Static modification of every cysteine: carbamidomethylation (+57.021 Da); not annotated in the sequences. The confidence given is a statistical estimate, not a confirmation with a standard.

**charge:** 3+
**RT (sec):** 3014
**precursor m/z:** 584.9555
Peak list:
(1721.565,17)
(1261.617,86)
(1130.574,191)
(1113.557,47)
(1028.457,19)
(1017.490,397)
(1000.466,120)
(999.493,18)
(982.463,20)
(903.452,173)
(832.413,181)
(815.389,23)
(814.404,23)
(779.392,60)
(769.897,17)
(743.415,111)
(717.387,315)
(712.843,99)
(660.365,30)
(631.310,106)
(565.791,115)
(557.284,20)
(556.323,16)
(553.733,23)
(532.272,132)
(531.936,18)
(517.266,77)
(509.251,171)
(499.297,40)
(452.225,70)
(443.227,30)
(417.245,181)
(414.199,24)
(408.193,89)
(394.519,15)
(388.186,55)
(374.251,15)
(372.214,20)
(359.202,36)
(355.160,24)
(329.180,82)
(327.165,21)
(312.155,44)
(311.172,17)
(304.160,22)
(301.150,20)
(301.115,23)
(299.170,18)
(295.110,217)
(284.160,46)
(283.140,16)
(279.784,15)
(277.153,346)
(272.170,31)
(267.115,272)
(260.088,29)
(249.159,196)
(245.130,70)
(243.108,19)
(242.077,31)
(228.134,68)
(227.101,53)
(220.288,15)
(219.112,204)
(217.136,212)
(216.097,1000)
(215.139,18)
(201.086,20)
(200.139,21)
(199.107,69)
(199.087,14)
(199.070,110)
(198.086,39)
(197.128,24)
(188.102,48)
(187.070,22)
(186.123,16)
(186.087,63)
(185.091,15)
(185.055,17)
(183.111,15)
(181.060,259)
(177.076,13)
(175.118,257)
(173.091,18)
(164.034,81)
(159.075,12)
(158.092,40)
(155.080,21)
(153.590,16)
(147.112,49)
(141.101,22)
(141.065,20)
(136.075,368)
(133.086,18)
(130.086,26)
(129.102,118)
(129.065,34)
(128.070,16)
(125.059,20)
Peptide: SQIYMINADGKDLER
How sure: 99%
Modifications: none
Molecular formula: C74H121N21O26S
Theoretical neutral mass: 1751.8512 Da
Error: -3.7 ppm
Backbone bonds with an ion: 13 of 14
Precursor neutral mass: 1751.845 Da
Residues whose order the peaks leave open: S1-Q2
Matched peaks:
175.118	y1+
304.160	y2+
417.245	y3+
532.272	y4+
660.365	y5+
717.387	y6+
832.413	y7+
903.452	y8+
452.225	y8++
1017.490	y9+
509.251	y9++
1130.574	y10+
565.791	y10++
1261.617	y11+
631.310	y11++
712.843	y12++
216.097	b2+
329.180	b3+
158.092	y1-NH3+
814.404	y7-H2O+
815.389	y7-NH3+
408.193	y7-NH3++
443.227	y8-H2O++
1000.466	y9-NH3+
1113.557	y10-NH3+
557.284	y10-NH3++
198.086	b2-H2O+
199.070	b2-NH3+
311.172	b3-H2O+
312.155	b3-NH3+
188.102	a2+
159.075	internal AD-CO
186.087	internal NA
186.123	internal GK
187.070	internal AD
200.139	internal IN-CO
217.136	internal MI-CO
228.134	internal IN
245.130	internal MI
249.159	internal IY-CO
267.115	internal YM-CO
277.153	internal IY
295.110	internal YM
299.170	internal INA
301.115	internal NAD
301.150	internal DGK
414.199	internal INAD
136.075	Imm-Y

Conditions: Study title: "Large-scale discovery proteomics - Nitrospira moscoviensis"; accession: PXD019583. Sampled organism(s): Nitrospira moscoviensis. Sample conditions: run type: fraction series; strain: M-1; genome: NZ_CP011801.1; material: cells; medium: NOB mineral salts medium with nitrite; setting: membrane bioreactor, steady state; extract: soluble protein fraction, high pH reversed-phase fractionated; fraction: high pH fraction 3. Cleaved with trypsin. MS instrument: Q Exactive.